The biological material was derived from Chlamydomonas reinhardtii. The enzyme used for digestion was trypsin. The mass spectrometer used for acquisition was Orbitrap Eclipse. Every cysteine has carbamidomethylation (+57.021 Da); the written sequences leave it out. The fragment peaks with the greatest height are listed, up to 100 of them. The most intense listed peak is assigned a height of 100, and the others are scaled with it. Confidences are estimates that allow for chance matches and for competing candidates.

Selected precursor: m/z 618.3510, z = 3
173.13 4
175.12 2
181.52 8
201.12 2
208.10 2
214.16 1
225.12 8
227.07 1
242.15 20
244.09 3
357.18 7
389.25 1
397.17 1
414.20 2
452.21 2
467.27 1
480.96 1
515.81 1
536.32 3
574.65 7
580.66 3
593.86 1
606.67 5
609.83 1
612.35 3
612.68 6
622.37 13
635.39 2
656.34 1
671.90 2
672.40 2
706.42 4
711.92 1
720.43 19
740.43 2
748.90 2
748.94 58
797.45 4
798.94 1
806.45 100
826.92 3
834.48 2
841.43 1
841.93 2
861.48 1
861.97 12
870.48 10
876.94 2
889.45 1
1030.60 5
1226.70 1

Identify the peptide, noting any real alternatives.
LQDGPVGRPVQAVFTLR (very strong, 99%)

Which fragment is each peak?
175.12 y1 | 214.16 a2 | 225.12 b2-NH3 | 242.15 b2 | 244.09 internal QD | 357.18 b3 | 389.25 y3 | 397.17 b4-NH3 | 414.20 b4 | 515.81 y9(2+) | 536.32 y4 | 580.66 y16(3+) | 593.86 y10(2+) | 609.83 b12(2+) | 612.35 precursor-H2O(3+) | 612.68 precursor-NH3(3+) | 622.37 y11(2+) | 635.39 y5 | 671.90 y12(2+) | 672.40 y12(2+) M+1 | 706.42 y6 | 711.92 y13-NH3(2+) | 720.43 y13(2+) | 740.43 y14-NH3(2+) | 748.94 y14(2+) | 797.45 y15-H2O(2+) | 806.45 y15(2+) | 834.48 y7 | 861.48 y16-H2O(2+) | 861.97 y16-NH3(2+) | 870.48 y16(2+) | 1030.60 y9 | 1226.70 y11-NH3